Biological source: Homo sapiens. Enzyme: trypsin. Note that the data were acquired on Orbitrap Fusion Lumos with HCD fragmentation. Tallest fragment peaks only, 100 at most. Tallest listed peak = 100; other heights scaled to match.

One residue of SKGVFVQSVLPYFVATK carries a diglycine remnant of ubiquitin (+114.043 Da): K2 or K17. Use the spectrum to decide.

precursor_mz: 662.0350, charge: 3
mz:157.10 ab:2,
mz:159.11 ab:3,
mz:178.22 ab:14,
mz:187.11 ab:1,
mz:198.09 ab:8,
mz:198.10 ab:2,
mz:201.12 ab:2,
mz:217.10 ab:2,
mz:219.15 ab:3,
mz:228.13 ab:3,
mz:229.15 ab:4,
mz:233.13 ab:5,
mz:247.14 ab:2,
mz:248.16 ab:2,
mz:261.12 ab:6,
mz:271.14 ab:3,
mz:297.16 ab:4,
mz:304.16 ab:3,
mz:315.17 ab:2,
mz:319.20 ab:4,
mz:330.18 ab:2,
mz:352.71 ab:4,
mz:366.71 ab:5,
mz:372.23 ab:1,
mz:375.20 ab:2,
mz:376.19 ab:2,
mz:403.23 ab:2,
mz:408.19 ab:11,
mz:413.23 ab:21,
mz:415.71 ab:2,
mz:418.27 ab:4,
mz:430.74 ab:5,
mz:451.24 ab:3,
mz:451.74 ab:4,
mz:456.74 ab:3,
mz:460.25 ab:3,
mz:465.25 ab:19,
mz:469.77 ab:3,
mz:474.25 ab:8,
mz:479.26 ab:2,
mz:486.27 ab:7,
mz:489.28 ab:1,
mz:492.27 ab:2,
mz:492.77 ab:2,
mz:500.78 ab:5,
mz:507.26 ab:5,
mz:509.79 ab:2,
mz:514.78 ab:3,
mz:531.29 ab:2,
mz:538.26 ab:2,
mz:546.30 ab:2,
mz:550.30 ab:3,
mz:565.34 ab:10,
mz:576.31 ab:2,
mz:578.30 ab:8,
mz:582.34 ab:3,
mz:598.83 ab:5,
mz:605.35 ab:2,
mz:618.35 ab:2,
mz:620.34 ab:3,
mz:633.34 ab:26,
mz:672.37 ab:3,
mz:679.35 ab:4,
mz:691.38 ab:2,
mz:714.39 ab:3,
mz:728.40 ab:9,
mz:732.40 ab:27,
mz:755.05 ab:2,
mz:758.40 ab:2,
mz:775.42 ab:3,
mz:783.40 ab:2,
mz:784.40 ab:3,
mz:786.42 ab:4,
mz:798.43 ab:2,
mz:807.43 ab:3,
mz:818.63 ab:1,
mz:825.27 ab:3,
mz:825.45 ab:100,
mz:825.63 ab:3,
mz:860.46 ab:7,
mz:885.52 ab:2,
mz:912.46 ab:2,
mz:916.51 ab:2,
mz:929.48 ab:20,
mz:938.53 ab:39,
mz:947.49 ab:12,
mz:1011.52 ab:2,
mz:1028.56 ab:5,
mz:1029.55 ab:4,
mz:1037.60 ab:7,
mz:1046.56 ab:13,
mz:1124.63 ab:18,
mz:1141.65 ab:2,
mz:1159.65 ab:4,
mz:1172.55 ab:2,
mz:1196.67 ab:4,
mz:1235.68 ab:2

The modified site is K2, giving SK(gg)GVFVQSVLPYFVATK. Agreement with b6+ at 732.40, y7+ at 825.45 and y8+ at 938.53 is found for K2 but not for K17.

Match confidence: 0.99
Labelled peaks:
m/z 248.16: y2+
m/z 319.20: y3+
m/z 418.27: y4+
m/z 565.34: y5+
m/z 728.40: y6+
m/z 825.45: y7+
m/z 413.23: y7++
m/z 938.53: y8+
m/z 469.77: y8++
m/z 1037.60: y9+
m/z 1124.63: y10+
m/z 330.18: b2+
m/z 486.27: b4+
m/z 633.34: b5+
m/z 732.40: b6+
m/z 366.71: b6++
m/z 860.46: b7+
m/z 430.74: b7++
m/z 947.49: b8+
m/z 474.25: b8++
m/z 1046.56: b9+
m/z 1159.65: b10+
m/z 201.12: y4-NH3++
m/z 714.39: b6-H2O+
m/z 929.48: b8-H2O+
m/z 465.25: b8-H2O++
m/z 1028.56: b9-H2O+
m/z 1029.55: b9-NH3+
m/z 514.78: b9-H2O++
m/z 620.34: b11-NH3++
m/z 157.10: GV internal
m/z 159.11: SV-CO internal
m/z 187.11: SV internal
m/z 219.15: VF-CO internal
m/z 228.13: VQ internal
m/z 233.13: PY-CO internal
m/z 247.14: VF internal
m/z 261.12: PY internal
m/z 297.16: VQS-H2O internal
m/z 304.16: GVF internal
m/z 315.17: VQS internal
m/z 375.20: FVQ internal
m/z 403.23: GVFV internal
m/z 408.19: PYF internal
m/z 507.26: PYFV internal
m/z 546.30: K(gg)GVF internal
m/z 578.30: PYFVA internal